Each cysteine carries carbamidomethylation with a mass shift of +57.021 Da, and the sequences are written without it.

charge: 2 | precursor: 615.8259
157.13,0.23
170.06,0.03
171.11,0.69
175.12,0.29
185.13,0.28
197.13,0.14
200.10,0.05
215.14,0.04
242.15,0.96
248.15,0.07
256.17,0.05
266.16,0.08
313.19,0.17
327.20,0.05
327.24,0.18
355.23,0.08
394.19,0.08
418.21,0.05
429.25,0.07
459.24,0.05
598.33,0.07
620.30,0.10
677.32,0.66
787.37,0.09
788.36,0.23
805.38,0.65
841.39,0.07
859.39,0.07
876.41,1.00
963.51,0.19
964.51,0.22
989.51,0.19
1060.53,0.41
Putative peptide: AVALAQGTTNER, probability 99%
Mods: none; Share of listed intensity explained: 85%; Bond coverage: 7 of 11; Observed mass: 1229.637 Da; Residues whose order the peaks leave open: A1-V2, T8-E11
Identified fragments: 175.12 is y1; 620.30 is y5; 677.32 is y6; 805.38 is y7; 876.41 is y8; 989.51 is y9; 1060.53 is y10; 171.11 is b2; 242.15 is b3; 355.23 is b4; 787.37 is y7-H2O; 788.36 is y7-NH3; 394.19 is y7-H2O²⁺; 859.39 is y8-NH3; 327.24 is a4; 157.13 is AL-CO internal; 185.13 is AL internal; 200.10 is AQ internal; 256.17 is ALA internal; 313.19 is LAQ internal

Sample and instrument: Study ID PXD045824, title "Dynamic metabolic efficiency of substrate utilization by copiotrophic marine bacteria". The study covers Alteromonas macleodii and Ruegeria pomeroyi DSS-3. Sample conditions: strain: DSS-3; material: cells; medium: acetate. Enzyme: trypsin. The mass spectrometer was Orbitrap Fusion.